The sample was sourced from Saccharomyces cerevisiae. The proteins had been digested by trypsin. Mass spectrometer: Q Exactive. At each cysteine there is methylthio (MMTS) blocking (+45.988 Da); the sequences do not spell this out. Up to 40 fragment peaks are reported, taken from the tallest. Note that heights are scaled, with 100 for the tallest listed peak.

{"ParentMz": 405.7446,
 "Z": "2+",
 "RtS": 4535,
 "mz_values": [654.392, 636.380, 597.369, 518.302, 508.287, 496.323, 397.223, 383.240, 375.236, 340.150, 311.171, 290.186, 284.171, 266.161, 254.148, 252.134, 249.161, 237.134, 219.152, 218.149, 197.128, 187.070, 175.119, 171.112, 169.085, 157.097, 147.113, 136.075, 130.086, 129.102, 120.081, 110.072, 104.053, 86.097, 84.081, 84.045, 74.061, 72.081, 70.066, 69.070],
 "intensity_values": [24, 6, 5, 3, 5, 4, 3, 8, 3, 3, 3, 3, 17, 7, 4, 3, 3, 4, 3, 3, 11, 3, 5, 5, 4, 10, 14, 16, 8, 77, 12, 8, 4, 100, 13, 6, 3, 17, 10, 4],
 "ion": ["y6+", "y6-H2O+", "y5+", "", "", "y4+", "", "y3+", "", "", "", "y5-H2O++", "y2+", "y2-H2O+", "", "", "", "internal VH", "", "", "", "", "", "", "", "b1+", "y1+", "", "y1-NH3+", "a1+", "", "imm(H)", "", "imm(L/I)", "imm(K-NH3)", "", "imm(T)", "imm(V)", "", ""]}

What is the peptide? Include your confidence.
1. [Carbamyl]-IGTIVHK, 90%

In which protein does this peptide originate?
Small ribosomal subunit protein eS4B (RPS4B, P0CX36), residues 192 to 198.

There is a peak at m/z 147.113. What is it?
What appears at m/z 147.113 is y1+, namely the last residue (K), charge 1+.

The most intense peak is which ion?
Assignment for m/z 86.097: imm(L/I), i.e. the immonium ion of leucine or isoleucine.